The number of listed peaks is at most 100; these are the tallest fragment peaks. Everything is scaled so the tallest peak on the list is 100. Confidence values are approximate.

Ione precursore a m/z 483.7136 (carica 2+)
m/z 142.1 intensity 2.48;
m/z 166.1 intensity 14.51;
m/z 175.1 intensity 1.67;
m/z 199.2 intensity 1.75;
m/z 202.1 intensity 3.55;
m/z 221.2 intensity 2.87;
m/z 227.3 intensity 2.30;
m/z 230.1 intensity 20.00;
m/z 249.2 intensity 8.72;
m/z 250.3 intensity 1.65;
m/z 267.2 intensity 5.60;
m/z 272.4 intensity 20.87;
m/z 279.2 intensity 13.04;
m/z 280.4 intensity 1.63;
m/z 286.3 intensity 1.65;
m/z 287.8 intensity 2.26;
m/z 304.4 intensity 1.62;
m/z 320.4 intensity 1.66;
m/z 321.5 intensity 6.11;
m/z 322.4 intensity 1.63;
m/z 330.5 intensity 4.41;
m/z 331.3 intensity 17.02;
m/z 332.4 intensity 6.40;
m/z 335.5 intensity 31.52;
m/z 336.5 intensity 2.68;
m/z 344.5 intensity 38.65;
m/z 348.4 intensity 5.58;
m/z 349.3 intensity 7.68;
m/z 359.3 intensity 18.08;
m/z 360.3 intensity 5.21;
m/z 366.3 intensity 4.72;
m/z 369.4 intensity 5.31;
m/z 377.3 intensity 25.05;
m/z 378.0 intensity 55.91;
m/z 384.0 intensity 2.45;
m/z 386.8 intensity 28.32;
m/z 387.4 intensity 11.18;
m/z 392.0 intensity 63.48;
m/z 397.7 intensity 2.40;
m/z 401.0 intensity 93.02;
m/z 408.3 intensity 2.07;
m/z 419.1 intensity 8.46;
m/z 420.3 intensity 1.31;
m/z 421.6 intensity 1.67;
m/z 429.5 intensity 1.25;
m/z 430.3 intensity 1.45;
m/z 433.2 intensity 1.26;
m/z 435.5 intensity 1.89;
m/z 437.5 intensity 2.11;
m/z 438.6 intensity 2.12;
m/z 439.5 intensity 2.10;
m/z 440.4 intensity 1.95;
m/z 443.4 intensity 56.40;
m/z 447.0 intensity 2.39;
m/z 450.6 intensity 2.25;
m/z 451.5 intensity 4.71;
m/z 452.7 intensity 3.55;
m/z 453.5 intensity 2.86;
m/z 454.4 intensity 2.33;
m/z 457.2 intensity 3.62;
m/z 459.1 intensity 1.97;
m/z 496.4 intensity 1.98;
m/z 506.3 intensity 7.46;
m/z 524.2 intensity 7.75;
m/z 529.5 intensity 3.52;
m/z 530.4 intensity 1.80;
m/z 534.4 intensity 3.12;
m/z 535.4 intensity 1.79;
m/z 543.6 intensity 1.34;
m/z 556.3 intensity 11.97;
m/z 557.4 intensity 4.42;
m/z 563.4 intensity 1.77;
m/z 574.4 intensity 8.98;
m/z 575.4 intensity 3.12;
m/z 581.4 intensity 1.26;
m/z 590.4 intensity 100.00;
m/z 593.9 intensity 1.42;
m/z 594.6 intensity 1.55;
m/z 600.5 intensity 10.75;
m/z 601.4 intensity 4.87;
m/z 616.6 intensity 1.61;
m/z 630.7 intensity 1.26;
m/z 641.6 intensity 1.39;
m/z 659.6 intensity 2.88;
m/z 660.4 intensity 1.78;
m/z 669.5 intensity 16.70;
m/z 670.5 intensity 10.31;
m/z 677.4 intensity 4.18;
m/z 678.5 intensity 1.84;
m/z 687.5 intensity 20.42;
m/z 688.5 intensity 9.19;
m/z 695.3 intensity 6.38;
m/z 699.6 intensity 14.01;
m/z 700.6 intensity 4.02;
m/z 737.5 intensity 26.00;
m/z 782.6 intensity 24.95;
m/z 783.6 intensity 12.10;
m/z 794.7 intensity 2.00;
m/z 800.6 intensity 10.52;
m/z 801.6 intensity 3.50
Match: D[+57.0215]GFFGNPR [0.55]; alternatively [+57.0215]-DGFFGNPR [0.35]
The peaks do not settle the modification site.
Neutral mass: 965.413 Da
Marked peaks for the first candidate: {"a2": 202.1, "b2": 230.1, "y2": 272.4, "a3": 349.3, "b3-H2O": 359.3, "b3-H2O isotope": 360.3, "b3": 377.3, "y4": 443.4, "b4-H2O": 506.3, "y5": 590.4, "b6-H2O": 677.4, "b6": 695.3, "y6": 737.5}

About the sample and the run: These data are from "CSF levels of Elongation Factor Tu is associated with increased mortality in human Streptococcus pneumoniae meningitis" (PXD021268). Organism: Homo sapiens. Experimental condition: material: cerebrospinal fluid; clinical group: pneumococcal meningitis; time: hospital admission, before antibiotics. Proteins were digested with trypsin. Fragment spectra were generated by CID and measured on LTQ Orbitrap. Fragments were measured at unit resolution, so match them within 0.5 m/z.